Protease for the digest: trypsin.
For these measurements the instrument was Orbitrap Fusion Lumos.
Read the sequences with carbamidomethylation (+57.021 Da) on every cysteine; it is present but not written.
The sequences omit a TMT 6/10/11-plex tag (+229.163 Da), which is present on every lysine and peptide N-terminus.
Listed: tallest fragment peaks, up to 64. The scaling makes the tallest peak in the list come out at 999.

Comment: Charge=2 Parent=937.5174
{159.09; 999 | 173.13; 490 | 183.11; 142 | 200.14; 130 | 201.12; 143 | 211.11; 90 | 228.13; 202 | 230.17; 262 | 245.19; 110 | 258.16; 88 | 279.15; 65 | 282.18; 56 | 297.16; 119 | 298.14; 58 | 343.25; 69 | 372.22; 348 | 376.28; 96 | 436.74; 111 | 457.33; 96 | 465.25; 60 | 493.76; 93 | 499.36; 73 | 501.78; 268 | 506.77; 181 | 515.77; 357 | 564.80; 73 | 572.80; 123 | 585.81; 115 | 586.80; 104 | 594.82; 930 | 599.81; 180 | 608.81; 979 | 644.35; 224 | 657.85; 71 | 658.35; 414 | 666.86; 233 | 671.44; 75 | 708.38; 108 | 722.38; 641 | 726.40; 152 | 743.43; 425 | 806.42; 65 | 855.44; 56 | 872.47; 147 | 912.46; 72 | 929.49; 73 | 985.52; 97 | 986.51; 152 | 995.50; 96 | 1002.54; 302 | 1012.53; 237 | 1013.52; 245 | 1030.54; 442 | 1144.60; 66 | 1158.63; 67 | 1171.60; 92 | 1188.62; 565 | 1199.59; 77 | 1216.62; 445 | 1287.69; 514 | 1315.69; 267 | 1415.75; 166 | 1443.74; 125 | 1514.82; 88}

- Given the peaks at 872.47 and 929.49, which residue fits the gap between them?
  The gap comes to 57.02. The residue that fits is glycine (G), residue mass 57.02.

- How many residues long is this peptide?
  It contains 14 residues.

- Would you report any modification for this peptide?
  None to report.

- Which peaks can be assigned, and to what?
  {"y2+ +LL": 245.19, "b1+ +L": 343.25, "b2+ +R": 499.36, "b4+ +ED": 743.43, "b5+ +E": 872.47, "b6+ +G": 929.49, "b7+ +T": 1030.54, "b7++": 515.77, "b8+ +W": 1216.62, "b8++": 608.81, "b9+ +V": 1315.69, "b9++": 658.35, "b10+ +Q": 1443.74, "b10++": 722.38, "b4-NH3+": 726.40, "b5-NH3+": 855.44, "b6-NH3+": 912.46, "b7-H2O+": 1012.53, "b7-NH3+": 1013.52, "b7-H2O++": 506.77, "b8-NH3+": 1199.59, "b8-H2O++": 599.81, "b12-H2O++": 806.42, "a7+": 1002.54, "a8+": 1188.62, "a9+": 1287.69, "a10+": 1415.75, "int. SL-CO": 173.13, "int. SL-H2O": 183.11, "int. VQ-CO": 200.14, "int. SL": 201.12, "int. VQ": 228.13, "imm. W": 159.09, "cleaved tag": 230.17}

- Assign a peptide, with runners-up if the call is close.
  LREDEGTWVQVSLL (confidence 0.99)

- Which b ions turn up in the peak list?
  b1, b2, b4, b5, b6, b7, b8, b9 and b10.

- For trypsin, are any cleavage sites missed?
  1 (after R2).

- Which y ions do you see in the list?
  y2.

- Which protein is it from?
  Myelin-associated glycoprotein (Mag, P20917), residues 189 to 202.